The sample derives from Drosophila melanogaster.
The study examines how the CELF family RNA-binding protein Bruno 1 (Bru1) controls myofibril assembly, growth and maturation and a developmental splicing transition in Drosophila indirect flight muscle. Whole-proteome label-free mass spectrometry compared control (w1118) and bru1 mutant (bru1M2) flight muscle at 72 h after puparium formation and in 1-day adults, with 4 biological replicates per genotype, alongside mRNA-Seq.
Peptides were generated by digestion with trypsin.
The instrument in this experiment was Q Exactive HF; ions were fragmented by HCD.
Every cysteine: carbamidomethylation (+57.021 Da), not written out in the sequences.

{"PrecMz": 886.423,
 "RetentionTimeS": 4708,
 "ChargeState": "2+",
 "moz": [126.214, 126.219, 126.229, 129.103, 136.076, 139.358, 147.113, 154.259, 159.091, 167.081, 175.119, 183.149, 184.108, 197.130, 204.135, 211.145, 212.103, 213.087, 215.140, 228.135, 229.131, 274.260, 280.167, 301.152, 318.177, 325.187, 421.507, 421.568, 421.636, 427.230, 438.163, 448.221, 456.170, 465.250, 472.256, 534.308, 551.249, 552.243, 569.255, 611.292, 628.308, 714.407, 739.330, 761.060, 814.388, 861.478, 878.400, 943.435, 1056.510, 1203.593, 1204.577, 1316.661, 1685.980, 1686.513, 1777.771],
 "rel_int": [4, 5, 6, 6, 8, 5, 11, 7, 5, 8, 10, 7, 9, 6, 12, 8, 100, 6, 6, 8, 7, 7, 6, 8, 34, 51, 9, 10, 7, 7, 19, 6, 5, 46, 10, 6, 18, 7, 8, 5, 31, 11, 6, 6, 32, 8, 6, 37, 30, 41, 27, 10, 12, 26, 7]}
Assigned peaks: 147.113 is y1 +K | 204.135 is y2 +G | 318.177 is y3 +N | 465.250 is y4 +F | 628.308 is y5 +Y | 814.388 is y6 +W | 943.435 is y7 +E | 1056.510 is y8 +I | 1203.593 is y9 +F | 1316.661 is y10 +L | 456.170 is b4 | 569.255 is b5 +L | 129.103 is y1-H2O | 301.152 is y3-NH3 | 448.221 is y4-NH3 | 611.292 is y5-NH3 | 438.163 is b4-H2O | 551.249 is b5-H2O | 184.108 is internal-PN-CO | 212.103 is internal-PN | 213.087 is internal-DP | 228.135 is internal-NL | 325.187 is internal-PNL | 472.256 is internal-PNLF | 136.076 is immonium Y | 159.091 is immonium W
Possible identities:
1. EDPNLFIEWYFNGK: 0.99
Molecular formula: C85H114N18O24; Backbone bonds with an ion: 10 of 13; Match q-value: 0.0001; Organism: Drosophila melanogaster; Order not shown by the fragments: E1-N4